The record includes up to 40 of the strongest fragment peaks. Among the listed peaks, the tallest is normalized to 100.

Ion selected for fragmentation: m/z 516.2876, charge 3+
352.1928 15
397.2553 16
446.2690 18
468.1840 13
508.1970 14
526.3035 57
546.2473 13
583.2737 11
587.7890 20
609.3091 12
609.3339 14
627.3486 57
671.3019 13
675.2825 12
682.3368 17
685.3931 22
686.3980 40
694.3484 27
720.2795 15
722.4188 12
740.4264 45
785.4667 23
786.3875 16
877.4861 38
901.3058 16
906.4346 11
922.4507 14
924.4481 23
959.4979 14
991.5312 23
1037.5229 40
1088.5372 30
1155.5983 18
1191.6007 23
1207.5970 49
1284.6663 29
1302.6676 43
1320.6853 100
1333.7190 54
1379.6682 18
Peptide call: LILSENHLTELHK
Match probability: 99%
Molecular formula: C69H115N19O21
Matched intensity: 45%
Bonds covered: 8 of 12
Taxon: Mus musculus
Fragment ions:
397.2553: y3
468.1840: int SENH
526.3035: y4
609.3339: y5-H2O
627.3486: y5
722.4188: y6-H2O
740.4264: y6
877.4861: y7
991.5312: y8
1207.5970: y10
1302.6676: y11-H2O
1320.6853: y11

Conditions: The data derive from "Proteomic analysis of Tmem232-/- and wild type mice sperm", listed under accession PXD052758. The biological material was derived from Mus musculus. Recorded for this sample: material: sperm from caudal epididymis; time: 8 weeks old; multiplexed genotypes: Tmem232 knockout and wild type. The proteins were cleaved with trypsin. The measurements were made on timsTOF Pro. Processing: isotope clusters collapsed and converted to charge 1; other peaks left as measured.